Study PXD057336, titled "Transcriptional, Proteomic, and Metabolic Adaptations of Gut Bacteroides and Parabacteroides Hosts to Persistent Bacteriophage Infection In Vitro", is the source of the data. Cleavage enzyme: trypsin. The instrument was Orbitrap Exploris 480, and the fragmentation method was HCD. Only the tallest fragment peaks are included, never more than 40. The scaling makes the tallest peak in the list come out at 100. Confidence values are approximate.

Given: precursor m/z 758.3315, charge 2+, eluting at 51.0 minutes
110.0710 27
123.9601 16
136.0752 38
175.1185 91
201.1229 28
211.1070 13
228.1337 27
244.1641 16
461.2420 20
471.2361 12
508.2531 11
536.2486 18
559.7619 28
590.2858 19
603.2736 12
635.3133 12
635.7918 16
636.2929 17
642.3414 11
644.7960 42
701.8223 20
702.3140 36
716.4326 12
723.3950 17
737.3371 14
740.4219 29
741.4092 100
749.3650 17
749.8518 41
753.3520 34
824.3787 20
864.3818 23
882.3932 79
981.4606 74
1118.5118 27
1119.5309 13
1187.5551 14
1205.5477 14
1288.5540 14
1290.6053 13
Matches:
#1 EVYDNASFEENAK (probable)
Modifications: none
Monoisotopic mass: 1514.6525 Da
Mass error: -2.7 ppm
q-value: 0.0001
From protein: site-specific DNA-methyltransferase (adenine-specific) (GKD59_09700, A0A6I2MVL8)
Residues: 348-360
Species: Parabacteroides distasonis
Neutral mass: 1514.648 Da
Order not shown by the fragments: E1-A6, E10-K13
Fragment ions:
136.0752	imm Y
201.1229	a2
461.2420	y4
824.3787	y7
590.2858	y5
737.3371	y6
211.1070	b2-H2O